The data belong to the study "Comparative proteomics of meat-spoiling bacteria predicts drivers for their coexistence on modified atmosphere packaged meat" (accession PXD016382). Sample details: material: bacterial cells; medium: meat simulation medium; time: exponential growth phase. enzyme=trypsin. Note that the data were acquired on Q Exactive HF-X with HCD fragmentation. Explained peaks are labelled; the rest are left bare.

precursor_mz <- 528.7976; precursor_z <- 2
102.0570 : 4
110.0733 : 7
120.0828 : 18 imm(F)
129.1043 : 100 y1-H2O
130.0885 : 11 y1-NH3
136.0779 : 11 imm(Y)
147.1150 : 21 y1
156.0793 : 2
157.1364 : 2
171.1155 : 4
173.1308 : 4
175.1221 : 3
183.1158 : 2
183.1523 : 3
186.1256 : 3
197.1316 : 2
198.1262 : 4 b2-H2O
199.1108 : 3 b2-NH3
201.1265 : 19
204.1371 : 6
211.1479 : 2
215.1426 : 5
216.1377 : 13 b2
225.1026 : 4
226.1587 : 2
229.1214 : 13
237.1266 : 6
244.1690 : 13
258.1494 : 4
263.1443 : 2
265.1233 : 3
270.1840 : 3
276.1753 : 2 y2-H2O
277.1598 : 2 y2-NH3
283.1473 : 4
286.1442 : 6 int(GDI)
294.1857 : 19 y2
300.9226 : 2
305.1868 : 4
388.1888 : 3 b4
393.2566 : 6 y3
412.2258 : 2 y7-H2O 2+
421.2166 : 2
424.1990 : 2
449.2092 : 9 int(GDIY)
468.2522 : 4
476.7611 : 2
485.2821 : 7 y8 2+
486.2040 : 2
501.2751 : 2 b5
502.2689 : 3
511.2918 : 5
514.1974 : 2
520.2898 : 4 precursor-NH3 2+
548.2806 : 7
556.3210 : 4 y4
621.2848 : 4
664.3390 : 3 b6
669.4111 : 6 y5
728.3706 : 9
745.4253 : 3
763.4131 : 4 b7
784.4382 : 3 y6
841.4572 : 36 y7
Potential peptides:
#1 SKGDIYVFK, probability 0.99
Mods: none; Molecular formula: C50H77N11O14; Calculated mass: 1055.5651 Da; Explained intensity: 64%; Bond coverage: 8 of 8; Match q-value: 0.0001; Residues whose order the peaks leave open: none